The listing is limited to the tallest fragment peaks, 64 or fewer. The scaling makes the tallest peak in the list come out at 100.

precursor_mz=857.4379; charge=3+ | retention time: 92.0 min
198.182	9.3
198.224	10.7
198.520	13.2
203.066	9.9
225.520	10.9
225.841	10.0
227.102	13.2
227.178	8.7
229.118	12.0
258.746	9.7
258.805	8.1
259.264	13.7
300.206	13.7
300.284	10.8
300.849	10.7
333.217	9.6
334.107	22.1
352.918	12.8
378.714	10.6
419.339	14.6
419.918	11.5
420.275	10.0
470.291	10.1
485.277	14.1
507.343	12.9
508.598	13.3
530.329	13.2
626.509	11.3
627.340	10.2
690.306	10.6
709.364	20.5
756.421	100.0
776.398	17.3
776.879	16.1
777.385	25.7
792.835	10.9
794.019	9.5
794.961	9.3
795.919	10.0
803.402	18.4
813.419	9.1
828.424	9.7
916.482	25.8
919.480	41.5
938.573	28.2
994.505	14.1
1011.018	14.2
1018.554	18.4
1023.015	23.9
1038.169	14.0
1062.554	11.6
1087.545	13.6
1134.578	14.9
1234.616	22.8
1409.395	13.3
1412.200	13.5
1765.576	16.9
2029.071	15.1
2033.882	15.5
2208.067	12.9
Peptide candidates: {"SDMLKDIIKEYTDVYPEIIER": "high"}
Elemental formula: C115H184N26O38S
Error: -2.6 ppm
Cleavages seen: 12 of 20
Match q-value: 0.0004
Protein's organism: Homo sapiens
Neutral mass: 2569.292 Da
Residues the ladder does not order: K5-D6, K9-Y11, T12-D13, P16-E17, I18-R21
Labelled peaks:
- 530.329: y4
- 756.421: y6
- 378.714: y6^2+
- 919.480: y7
- 1018.554: y8
- 1234.616: y10
- 1062.554: y17^2+
- 828.424: y20^3+
- 203.066: b2
- 334.107: b3
- 690.306: b6
- 803.402: b7
- 916.482: b8
- 776.879: b13^2+
- 777.385: b13^2+ isotope

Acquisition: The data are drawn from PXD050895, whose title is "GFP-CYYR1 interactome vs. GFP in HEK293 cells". Source organism: Homo sapiens. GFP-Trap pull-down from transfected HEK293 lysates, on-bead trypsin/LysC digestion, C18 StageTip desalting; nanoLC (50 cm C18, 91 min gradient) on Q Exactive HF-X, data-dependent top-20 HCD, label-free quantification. Recorded for this sample: strain: HEK293; material: cell lysate; extract: GFP-Trap affinity pull-down. The digestion used trypsin. Instrument: Q Exactive HF-X (fragmentation by HCD).